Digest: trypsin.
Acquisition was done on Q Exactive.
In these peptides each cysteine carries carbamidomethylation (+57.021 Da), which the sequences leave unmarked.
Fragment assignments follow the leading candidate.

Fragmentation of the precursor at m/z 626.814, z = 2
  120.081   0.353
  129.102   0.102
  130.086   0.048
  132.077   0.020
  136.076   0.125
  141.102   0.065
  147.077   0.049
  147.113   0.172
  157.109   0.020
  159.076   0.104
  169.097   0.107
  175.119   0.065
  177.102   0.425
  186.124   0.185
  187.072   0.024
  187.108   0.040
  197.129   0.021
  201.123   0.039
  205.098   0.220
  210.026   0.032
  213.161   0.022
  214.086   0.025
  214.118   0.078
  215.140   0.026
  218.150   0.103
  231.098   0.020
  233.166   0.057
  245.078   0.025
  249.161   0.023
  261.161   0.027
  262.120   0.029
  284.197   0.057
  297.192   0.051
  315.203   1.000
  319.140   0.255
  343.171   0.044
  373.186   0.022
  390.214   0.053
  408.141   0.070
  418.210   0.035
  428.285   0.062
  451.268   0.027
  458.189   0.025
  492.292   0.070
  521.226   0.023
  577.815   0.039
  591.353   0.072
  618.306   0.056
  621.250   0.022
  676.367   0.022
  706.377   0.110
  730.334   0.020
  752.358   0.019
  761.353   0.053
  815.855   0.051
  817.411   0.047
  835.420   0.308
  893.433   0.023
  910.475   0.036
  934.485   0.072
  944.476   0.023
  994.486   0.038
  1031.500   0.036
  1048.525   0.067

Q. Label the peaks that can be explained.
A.
m/z 315.20: y3
m/z 177.10: a2
m/z 120.08: imm. F
m/z 835.42: y7
m/z 319.14: b3
m/z 205.10: b2
m/z 186.12: NV-CO internal
m/z 147.11: y1
m/z 136.08: imm. Y
m/z 706.38: y6
m/z 169.10: PA internal
m/z 218.15: y2
m/z 129.10: y1-H2O
m/z 214.12: NV internal
m/z 591.35: y5
m/z 934.49: y8
m/z 408.14: EDY internal
m/z 1048.53: y9
m/z 141.10: PA-CO internal
m/z 428.29: y4
m/z 618.31: p-NH3²⁺
m/z 390.21: a4
m/z 297.19: y3-H2O
m/z 130.09: y1-NH3
m/z 817.41: y7-H2O
m/z 201.12: y2-NH3
m/z 1031.50: y9-NH3
m/z 418.21: b4
m/z 262.12: FN internal
m/z 458.19: NVED internal
m/z 245.08: ED internal
m/z 521.23: EDYI internal

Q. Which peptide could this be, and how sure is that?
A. GFNVEDYIPAK, probability 99%

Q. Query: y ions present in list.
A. y1, y2, y3, y4, y5, y6, y7, y8 and y9.

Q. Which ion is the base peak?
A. m/z 315.203 is identified as y3, representing the last 3 residues (PAK), charge 1+.

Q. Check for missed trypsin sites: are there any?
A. None were missed.